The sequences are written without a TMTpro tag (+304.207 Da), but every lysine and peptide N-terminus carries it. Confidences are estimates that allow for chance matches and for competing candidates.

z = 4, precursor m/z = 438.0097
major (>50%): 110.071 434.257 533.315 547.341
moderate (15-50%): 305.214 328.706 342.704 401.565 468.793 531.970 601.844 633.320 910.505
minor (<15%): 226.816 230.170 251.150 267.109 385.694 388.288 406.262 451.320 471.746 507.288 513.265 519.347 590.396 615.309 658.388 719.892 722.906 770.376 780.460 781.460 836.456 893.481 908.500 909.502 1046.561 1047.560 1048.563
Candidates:
  ELHEETVRK (confidence 99%)
Mods: only the fixed ones | Formula: C64[13C]14H131N17[15N]4O23 | Monoisotopic mass: 1748.0078 Da | Precursor mass error: +1.1 ppm | Matched intensity: 72% | Cleavages seen: 6 of 8 | Measured neutral mass: 1748.010 Da | Order not shown by the fragments: T6-R8
What each peak is: 451.320 = y1, 468.793 = y5²⁺, 533.315 = y6²⁺, 601.844 = y7²⁺, 401.565 = y7³⁺, 658.388 = y8²⁺, 434.257 = b1, 547.341 = b2, 342.704 = b3²⁺, 471.746 = b5²⁺, 590.396 = y2-NH3, 513.265 = b6-H2O²⁺, 406.262 = a1, 519.347 = a2, 251.150 = internal-LH, 267.109 = internal-HE, 110.071 = immonium H, 305.214 = tag ion

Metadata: Proteolysis was carried out with trypsin. The instrument in this experiment was Orbitrap Fusion Lumos.